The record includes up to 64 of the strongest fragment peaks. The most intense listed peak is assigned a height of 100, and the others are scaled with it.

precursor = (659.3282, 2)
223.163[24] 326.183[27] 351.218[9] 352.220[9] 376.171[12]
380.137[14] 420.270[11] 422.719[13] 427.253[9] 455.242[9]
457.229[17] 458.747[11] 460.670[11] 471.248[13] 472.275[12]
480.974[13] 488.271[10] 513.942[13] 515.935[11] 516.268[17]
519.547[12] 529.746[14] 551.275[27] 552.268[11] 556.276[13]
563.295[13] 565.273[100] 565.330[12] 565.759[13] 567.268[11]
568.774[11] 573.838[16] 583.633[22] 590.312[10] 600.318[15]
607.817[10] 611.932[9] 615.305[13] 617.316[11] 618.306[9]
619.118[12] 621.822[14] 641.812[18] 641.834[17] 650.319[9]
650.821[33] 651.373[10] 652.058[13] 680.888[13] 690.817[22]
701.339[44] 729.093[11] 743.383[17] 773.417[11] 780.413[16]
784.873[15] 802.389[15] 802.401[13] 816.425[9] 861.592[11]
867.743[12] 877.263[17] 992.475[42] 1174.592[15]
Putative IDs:
  ALGHHTPFMHLG [near certain]
Modified residues: none
Elemental formula: C60H88N18O14S
Theoretical neutral mass: 1316.6448 Da
Precursor error: -2.2 ppm
Cleavages seen: 7 of 11
Protein's organism: Mus musculus
Measured neutral mass: 1316.642 Da
Peak assignments:
m/z 326.183: y3
m/z 457.229: y4
m/z 701.339: y6
m/z 802.389: y7
m/z 567.268: y10(2+)
m/z 516.268: b5
m/z 617.316: b6
m/z 992.475: b9
m/z 565.273: b10(2+)
m/z 621.822: b11(2+)
m/z 529.746: y9-18(2+)
m/z 556.276: b10-18(2+)
m/z 488.271: a5
m/z 650.319: parent-18(2+)
m/z 650.821: parent-17(2+)
m/z 376.171: int. HHT

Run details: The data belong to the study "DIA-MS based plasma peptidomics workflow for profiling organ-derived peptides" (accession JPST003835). Sampled organism(s): Mus musculus. Conditions of this sample: material: liver; extract: endogenous peptide extract. Enzyme: none (no digestion step). Mass spectrometer: timsTOF HT.